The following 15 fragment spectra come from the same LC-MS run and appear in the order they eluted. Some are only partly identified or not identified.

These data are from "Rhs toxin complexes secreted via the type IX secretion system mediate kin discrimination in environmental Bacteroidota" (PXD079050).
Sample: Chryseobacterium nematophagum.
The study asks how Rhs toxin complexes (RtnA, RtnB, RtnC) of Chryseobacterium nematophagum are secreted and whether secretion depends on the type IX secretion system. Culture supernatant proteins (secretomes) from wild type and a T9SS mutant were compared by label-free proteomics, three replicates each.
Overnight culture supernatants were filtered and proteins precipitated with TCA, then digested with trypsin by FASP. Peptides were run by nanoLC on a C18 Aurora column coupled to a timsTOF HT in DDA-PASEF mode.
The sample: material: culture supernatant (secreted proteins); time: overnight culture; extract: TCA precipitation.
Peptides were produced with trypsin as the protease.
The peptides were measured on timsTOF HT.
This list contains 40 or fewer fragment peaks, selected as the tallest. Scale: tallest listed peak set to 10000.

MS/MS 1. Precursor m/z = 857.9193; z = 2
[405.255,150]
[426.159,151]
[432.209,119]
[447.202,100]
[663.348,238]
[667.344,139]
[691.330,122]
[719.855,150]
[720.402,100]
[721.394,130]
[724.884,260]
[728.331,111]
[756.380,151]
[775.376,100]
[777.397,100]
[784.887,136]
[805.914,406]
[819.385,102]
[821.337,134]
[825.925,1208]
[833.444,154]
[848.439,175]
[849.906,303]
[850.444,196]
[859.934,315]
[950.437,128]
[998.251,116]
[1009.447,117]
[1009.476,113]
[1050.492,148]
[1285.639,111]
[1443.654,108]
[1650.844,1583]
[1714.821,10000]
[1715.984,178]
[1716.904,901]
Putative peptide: M[Oxidation]GNKFKSEQSVMGQK
Probability: 0.35
Other candidates: MGNKFKSEQSVM[Oxidation]GQK 0.25
Localization is not certain.
Labelled peaks (first sequence): 1714.82 prec | 447.20 b4 | 777.40 y7

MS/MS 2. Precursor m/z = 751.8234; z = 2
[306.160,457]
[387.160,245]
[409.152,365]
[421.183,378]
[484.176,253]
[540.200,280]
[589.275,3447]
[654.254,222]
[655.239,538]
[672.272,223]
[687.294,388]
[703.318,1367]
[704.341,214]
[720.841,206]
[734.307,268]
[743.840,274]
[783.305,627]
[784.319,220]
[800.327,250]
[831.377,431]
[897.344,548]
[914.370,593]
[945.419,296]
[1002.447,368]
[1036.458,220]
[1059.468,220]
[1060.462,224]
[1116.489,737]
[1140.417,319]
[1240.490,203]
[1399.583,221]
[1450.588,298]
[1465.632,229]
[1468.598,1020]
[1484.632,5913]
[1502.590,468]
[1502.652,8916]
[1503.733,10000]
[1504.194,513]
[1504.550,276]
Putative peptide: QGGGSGGGNQNPADMR
Probability: 0.99
Elemental formula: C56H91N23O24S
Error: -0.4 ppm
Bonds covered: 9 of 15
Labelled peaks: 589.28 y5 | 703.32 y6 | 1116.49 y11 | 783.31 b10-NH3 | 914.37 b11 | 897.34 b11-NH3 | 655.24 b9-NH3 | 306.16 y2 | 831.38 y7 | 421.18 y3 | 1002.45 y9 | 945.42 y8 | 484.18 b7-NH3 | 800.33 b10 | 387.16 b5 | 672.27 b9 | 654.25 b9-H2O | 1059.47 y10

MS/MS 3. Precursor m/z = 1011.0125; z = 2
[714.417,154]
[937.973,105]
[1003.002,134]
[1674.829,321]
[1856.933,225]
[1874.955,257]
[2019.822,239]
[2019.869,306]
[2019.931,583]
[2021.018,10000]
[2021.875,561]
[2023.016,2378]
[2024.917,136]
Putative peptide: KGNITSINKDESSGGSVSIQ
Probability: 0.60
Labelled peaks: 2021.02 prec | 1674.83 b17 | 1874.96 b19 | 1856.93 b19-H2O | 714.42 b7 | 937.97 b19++

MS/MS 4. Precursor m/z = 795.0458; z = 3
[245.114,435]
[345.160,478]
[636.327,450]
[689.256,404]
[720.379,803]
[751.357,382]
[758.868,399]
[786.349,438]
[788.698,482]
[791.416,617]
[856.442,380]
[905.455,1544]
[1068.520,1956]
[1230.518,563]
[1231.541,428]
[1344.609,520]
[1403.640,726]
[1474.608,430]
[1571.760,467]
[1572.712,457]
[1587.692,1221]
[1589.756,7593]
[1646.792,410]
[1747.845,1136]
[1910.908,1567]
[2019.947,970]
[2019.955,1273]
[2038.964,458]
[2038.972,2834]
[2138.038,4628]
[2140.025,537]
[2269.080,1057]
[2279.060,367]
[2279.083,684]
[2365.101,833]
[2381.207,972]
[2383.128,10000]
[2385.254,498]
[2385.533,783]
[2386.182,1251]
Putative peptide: NMVQYTQHMQEIKDYAVER
Probability: 0.90
Elemental formula: C102H159N29O33S2
Error: +2.5 ppm
Bonds covered: 6 of 18
Labelled peaks: 2383.13 prec | 2138.04 y17 | 1910.91 y15 | 1747.85 y14 | 2269.08 y18 | 345.16 b3 | 2038.96 y16 | 1646.79 y13 | 751.36 y12-NH3++
Probably mixed in: SVGDYYNANFVNAR, 2+, precursor 795.37. Ions: 720.38 y6 | 791.42 y7 | 905.46 y8 | 1068.52 y9 | 1403.64 y12

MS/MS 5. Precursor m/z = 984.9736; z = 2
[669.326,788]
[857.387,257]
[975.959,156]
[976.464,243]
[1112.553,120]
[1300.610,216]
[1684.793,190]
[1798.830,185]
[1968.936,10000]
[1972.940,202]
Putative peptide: AVNHGTYQQIGMPFYDK
Probability: 0.90
Elemental formula: C89H129N23O26S
Error: +6.4 ppm
Bonds covered: 4 of 16
Labelled peaks: 1968.94 prec | 669.33 y5 | 857.39 y7 | 976.46 prec-NH3++ | 1300.61 b12 | 1684.79 y14 | 1798.83 y15 | 975.96 prec-H2O++ | 1112.55 b10

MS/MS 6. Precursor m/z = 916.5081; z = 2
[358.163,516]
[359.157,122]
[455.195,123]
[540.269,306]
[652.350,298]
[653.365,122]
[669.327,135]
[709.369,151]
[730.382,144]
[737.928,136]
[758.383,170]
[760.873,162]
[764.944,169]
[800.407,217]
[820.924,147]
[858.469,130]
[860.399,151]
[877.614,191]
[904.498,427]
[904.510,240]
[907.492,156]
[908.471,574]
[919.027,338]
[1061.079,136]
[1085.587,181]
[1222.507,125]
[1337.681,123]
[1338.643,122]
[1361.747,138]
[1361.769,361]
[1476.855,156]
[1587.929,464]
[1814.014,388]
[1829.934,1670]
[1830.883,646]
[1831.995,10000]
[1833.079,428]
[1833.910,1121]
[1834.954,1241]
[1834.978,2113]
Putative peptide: DEILSLEKPVIIFC[Carbamidomethyl]R
Probability: 0.90
Elemental formula: C83H138N20O24S
Error: +5.6 ppm
Bonds covered: 5 of 14
Labelled peaks: 1832.00 prec | 358.16 b3 | 1587.93 y13 | 1361.77 y11 | 540.27 b5-H2O | 904.51 y7 | 800.41 b7 | 907.49 prec-H2O++ | 737.93 y12++

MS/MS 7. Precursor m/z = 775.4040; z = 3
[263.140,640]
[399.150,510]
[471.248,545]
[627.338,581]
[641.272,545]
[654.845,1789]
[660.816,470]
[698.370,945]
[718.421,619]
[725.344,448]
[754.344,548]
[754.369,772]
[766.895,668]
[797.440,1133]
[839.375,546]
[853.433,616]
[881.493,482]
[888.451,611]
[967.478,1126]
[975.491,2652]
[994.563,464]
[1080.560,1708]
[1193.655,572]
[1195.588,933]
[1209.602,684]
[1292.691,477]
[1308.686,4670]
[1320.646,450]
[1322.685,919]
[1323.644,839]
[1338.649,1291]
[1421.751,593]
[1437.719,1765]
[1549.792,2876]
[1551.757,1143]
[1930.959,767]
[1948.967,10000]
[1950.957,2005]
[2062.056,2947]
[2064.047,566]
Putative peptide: VYLPSDTIIAESFNNEVERK
Probability: 0.60
Labelled peaks: 1948.97 y17 | 2062.06 y18 | 1930.96 y17-H2O | 263.14 b2 | 888.45 y7 | 627.34 int. PSDTII

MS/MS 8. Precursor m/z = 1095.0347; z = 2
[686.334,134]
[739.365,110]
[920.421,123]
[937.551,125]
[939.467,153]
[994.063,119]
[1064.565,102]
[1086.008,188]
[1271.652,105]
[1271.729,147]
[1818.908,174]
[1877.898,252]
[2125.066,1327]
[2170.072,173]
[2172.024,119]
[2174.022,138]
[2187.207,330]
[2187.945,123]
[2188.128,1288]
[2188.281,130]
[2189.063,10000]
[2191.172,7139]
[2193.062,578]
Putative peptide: AIQLM[Oxidation]TEDGFKPFEDYIR
Probability: 0.60
Labelled peaks: 2189.06 prec | 1086.01 prec-H2O++ | 939.47 y7 | 739.37 b13-NH3++ | 1271.65 y10

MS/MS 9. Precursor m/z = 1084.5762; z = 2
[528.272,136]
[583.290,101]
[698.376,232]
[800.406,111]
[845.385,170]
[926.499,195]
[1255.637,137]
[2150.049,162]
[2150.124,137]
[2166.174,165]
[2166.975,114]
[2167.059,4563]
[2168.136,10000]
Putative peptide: LGVEEGIKSPVTIFDIC[Carbamidomethyl]YK
Probability: 0.90
Elemental formula: C99H158N22O30S
Error: +6.6 ppm
Bonds covered: 4 of 18
Labelled peaks: 2168.14 prec | 698.38 b7 | 845.39 y6 | 1255.64 y10 | 583.29 y4

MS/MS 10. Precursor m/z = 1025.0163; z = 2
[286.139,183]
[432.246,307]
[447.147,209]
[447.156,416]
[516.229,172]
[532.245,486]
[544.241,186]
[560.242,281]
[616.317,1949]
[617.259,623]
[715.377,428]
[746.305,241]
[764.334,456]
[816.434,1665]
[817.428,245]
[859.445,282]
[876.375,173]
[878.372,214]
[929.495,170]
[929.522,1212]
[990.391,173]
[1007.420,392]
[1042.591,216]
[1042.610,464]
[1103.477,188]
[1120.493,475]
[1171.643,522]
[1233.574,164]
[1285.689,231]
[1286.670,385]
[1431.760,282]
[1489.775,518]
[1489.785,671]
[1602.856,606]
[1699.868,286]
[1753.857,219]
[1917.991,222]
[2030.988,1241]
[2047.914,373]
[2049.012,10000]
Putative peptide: MAEDLGFNEIITVGQHFK
Probability: 0.99
Elemental formula: C92H141N23O28S
Error: +7.0 ppm
Bonds covered: 12 of 17
Labelled peaks: 2049.01 prec | 616.32 y5 | 816.43 y7 | 929.52 y8 | 1489.79 y13 | 617.26 b6 | 1602.86 y14 | 1171.64 y10 | 532.25 a5 | 1120.49 b10 | 1042.61 y9 | 764.33 b7 | 715.38 y6 | 447.16 b4 | 1007.42 b9 | 1699.87 y15-H2O | 859.45 y15++ | 560.24 b5 | 746.31 b7-H2O | 1285.69 y11 | 1917.99 y17 | 878.37 b8 | 1103.48 b10-NH3 | 286.14 int. DLG | 990.39 b9-NH3 | 1233.57 b11

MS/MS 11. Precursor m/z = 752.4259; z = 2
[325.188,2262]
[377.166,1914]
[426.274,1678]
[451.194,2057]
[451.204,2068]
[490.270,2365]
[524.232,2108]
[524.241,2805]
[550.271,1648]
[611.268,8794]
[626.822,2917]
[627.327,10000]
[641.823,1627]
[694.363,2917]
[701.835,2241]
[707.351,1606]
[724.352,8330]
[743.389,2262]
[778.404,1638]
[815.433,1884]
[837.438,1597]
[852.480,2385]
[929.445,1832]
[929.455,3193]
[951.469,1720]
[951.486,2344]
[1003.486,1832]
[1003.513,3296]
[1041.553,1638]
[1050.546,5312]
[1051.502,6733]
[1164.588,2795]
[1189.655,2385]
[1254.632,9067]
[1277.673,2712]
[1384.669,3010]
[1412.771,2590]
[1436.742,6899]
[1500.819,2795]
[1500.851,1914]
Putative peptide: IILIDTGAGELFGGK
Probability: 0.90
Elemental formula: C69H114N16O21
Error: +1.9 ppm
Bonds covered: 4 of 14
Labelled peaks: 1051.50 y11 | 1164.59 y12 | 1277.67 y13 | 778.40 y8
Probably mixed in: VM[Oxidation]GFVNILSFDDK, 2+, precursor 750.88. Ions: 377.17 y3 | 451.20 b4 | 524.23 y4 | 550.27 b5 | 611.27 y5 | 724.35 y6 | 837.44 y7 | 1050.55 y9 | 1254.63 y11

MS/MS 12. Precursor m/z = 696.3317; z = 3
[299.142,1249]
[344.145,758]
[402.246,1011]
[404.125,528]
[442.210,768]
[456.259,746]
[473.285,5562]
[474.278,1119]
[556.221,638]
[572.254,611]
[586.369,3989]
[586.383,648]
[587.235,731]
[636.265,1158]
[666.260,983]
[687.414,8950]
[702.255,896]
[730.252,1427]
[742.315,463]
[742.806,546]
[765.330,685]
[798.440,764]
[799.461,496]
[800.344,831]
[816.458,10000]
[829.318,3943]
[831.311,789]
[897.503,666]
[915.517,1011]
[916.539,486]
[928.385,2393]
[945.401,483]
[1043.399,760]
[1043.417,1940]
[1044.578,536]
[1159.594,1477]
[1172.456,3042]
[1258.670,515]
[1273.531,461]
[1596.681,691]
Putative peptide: YYGGC[Carbamidomethyl]EVVDEVETLAINR
Probability: 0.99
Elemental formula: C90H139N23O32S
Error: +2.7 ppm
Bonds covered: 10 of 17
Labelled peaks: 816.46 y7 | 687.41 y6 | 473.29 y4 | 586.37 y5 | 829.32 b7 | 1172.46 b10 | 928.39 b8 | 1043.42 b9 | 1159.59 y10 | 730.25 b6 | 299.14 a2 | 402.25 y3 | 915.52 y8 | 702.26 a6 | 798.44 y7-H2O | 344.15 int. VDE | 456.26 y4-NH3 | 1596.68 b14-H2O | 897.50 y8-H2O | 1044.58 y9 | 404.13 int. GGC[Carbamidomethyl]E | 1258.67 y11

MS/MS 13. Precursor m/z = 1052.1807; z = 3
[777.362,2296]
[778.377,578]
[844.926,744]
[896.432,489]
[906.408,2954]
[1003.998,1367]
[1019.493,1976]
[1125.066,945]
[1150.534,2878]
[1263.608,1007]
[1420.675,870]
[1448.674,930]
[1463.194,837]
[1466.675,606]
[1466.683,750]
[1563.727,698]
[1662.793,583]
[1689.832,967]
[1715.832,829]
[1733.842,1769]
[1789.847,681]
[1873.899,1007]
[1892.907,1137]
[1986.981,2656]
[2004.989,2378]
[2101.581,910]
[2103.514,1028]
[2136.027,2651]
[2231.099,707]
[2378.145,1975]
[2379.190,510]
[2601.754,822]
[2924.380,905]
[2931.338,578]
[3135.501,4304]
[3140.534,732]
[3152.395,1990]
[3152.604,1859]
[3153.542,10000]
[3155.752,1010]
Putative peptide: LMDYGFHAPTVSFPVAGTLMIEPTESESK
Probability: 0.90
Elemental formula: C142H216N32O45S2
Error: +5.2 ppm
Bonds covered: 9 of 28
Labelled peaks: 906.41 y8 | 1150.53 y10 | 1986.98 b19-H2O | 2136.03 b20 | 2004.99 b19 | 777.36 y7 | 1019.49 y9 | 2378.15 b22 | 1733.84 b16 | 1263.61 y11 | 1873.90 b18-H2O | 1125.07 b21++ | 1448.67 b13-H2O | 1715.83 b16-H2O | 844.93 y16++ | 2231.10 b21-H2O | 1563.73 b14 | 1466.68 b13 | 1662.79 b15

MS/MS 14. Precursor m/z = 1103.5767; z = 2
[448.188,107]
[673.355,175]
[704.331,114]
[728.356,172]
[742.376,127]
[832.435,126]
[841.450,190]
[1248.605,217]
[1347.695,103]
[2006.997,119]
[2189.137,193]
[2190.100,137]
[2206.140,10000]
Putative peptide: SIDMILSVVSESIKEGQSQR
Probability: 0.90
Elemental formula: C92H160N26O34S
Error: +3.5 ppm
Bonds covered: 5 of 19
Labelled peaks: 2206.14 prec | 1248.61 y11 | 841.45 b8-H2O | 673.36 b6 | 742.38 b7-H2O | 832.44 y7 | 704.33 y6 | 1347.70 y12

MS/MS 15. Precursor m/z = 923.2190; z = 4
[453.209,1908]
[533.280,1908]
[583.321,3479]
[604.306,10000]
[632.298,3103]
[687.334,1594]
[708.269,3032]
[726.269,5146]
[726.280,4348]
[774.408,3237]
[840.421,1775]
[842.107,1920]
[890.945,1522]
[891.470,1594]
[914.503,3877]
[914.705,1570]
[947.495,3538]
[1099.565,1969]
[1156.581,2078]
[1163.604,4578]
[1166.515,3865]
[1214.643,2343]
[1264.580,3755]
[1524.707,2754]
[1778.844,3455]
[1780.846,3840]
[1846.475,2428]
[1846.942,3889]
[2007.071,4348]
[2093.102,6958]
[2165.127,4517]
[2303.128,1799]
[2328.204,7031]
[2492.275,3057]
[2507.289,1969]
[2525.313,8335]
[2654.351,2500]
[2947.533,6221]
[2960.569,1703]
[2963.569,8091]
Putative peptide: ESMYNTPPVFPVYASLLTLQHLENNGGIAAAESR
Probability: 0.90
Elemental formula: C164H253N43O52S
Error: +7.4 ppm
Bonds covered: 10 of 33
Labelled peaks: 604.31 y6 | 2328.20 y22 | 2947.53 y28-NH3 | 2165.13 y21 | 726.28 b6 | 2007.07 y19 | 1166.52 b10 | 947.50 y18++ | 1778.84 b16-H2O | 774.41 y8 | 708.27 b6-H2O | 2654.35 y25-NH3 | 2507.29 y24-NH3 | 842.11 y24+++ | 840.42 y16++ | 890.95 y17++